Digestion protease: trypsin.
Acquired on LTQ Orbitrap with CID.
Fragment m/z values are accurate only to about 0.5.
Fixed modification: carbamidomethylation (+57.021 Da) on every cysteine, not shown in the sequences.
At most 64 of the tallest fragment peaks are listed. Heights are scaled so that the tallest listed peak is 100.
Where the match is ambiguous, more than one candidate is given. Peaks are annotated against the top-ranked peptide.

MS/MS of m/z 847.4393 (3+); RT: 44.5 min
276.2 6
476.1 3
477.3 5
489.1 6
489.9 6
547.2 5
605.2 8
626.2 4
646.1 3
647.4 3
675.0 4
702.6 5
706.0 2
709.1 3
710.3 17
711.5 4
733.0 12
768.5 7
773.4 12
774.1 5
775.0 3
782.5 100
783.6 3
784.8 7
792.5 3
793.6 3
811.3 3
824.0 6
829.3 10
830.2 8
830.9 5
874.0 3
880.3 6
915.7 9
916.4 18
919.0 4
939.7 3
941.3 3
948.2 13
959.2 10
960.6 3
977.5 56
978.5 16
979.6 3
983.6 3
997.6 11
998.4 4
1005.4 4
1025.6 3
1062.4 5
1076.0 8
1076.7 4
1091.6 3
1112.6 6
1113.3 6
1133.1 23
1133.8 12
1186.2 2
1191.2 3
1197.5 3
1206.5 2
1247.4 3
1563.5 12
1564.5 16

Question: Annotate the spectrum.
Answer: y5 547.2; y6 710.3; y8 880.3; y9 977.5; y17(2+) 948.2; y18(2+) 1005.4; y20(2+) 1112.6; b6 646.1; b13(2+) 733.0; b14 1563.5; b14(2+) 782.5; b15(2+) 830.9; b17(2+) 916.4; b18(2+) 997.6; b21(2+) 1133.1; b8-17 829.3; b9-18 941.3; b14-18(2+) 773.4; b9 or y9-18 959.2; y9+i 978.5

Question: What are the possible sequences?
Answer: STKTLDEALKDFDVPGIYGVDTR
ID confidence: near certain, 99%
Next best: none

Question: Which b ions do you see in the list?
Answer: b6, b13, b14, b15, b17, b18 and b21.

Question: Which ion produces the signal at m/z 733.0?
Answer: m/z 733.0 is b13(2+): the first 13 residues (STKTLDEALKDFD), charge 2+.